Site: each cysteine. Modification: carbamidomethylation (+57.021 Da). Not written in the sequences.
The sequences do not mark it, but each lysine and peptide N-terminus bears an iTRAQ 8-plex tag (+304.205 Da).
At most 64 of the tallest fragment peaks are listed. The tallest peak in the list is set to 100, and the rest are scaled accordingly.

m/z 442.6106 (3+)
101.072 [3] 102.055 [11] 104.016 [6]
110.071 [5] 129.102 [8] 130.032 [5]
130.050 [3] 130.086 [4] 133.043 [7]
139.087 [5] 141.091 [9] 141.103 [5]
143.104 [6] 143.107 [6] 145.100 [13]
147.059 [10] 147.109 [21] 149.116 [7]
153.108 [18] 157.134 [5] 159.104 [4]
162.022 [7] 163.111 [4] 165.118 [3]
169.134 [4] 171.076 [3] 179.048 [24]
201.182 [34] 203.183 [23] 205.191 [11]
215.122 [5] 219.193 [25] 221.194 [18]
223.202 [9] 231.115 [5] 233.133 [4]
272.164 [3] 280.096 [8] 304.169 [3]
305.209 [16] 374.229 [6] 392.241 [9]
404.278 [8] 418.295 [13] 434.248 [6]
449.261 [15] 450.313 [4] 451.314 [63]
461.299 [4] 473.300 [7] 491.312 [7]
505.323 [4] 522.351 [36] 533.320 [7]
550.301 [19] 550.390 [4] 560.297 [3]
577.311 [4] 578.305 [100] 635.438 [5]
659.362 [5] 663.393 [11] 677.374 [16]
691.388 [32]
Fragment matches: 451.31 y1; 522.35 y2; 635.44 y3; 392.24 b1; 449.26 b2; 578.31 b3; 691.39 b4; 505.32 y2-NH3; 560.30 b3-H2O; 663.39 a4; 102.06 E immonium; 305.21 intact tag
Rank 1: SGELLAK
Match probability: 99%
Modified residues: only the fixed ones
Elemental formula: C45[13C]14H104N14[15N]2O17
Calculated monoisotopic mass: 1324.8176 Da
Mass error: -5.7 ppm
Intensity explained: 40%
Bonds covered: 6 of 6
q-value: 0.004
From protein: COP9 signalosome complex subunit 3 (COPS3, A0A452E9Q9)

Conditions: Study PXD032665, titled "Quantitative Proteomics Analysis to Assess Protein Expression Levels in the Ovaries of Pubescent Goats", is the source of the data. Species of origin: Capra hircus. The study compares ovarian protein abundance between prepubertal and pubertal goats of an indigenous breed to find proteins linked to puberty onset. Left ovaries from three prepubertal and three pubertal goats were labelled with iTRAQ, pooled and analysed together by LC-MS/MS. The sample: strain: Anhui white goat; material: ovary; itraq mix: prepubertal and pubertal ovaries. For digestion, trypsin was used. Tandem mass spectra were obtained on Q Exactive HF.